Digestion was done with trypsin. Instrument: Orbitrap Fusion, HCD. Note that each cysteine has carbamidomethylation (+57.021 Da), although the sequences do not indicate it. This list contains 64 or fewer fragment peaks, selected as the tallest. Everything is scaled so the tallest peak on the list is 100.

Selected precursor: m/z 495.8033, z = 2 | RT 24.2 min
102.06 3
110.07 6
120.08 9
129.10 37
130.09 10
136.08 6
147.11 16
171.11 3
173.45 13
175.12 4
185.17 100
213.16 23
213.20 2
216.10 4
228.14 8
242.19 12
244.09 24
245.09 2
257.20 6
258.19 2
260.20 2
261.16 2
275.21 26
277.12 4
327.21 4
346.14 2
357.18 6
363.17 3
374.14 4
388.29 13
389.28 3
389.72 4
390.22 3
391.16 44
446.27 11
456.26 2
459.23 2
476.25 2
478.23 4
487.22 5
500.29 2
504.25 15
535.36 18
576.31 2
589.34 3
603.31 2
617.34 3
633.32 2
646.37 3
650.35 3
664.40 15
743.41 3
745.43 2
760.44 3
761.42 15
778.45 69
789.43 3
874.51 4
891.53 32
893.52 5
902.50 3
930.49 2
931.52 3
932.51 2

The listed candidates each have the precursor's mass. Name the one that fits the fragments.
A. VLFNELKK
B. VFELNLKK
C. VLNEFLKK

VLNEFLKK, labeled C.

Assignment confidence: 0.99
Annotation:
* 102.06 = immonium E
* 120.08 = immonium F
* 129.10 = y1-H2O
* 130.09 = y1-NH3
* 147.11 = y1
* 185.17 = a2
* 213.16 = b2
* 216.10 = int(NE-CO)
* 228.14 = int(LN)
* 242.19 = int(LK)
* 244.09 = int(NE)
* 257.20 = y2-H2O
* 261.16 = int(FL)
* 275.21 = y2
* 327.21 = b3
* 357.18 = int(LNE)
* 388.29 = y3
* 389.72 = y6²⁺
* 391.16 = int(NEF)
* 446.27 = y7²⁺
* 504.25 = int(LNEF)
* 535.36 = y4
* 603.31 = b5
* 664.40 = y5
* 760.44 = y6-H2O
* 761.42 = y6-NH3
* 778.45 = y6
* 874.51 = y7-NH3
* 891.53 = y7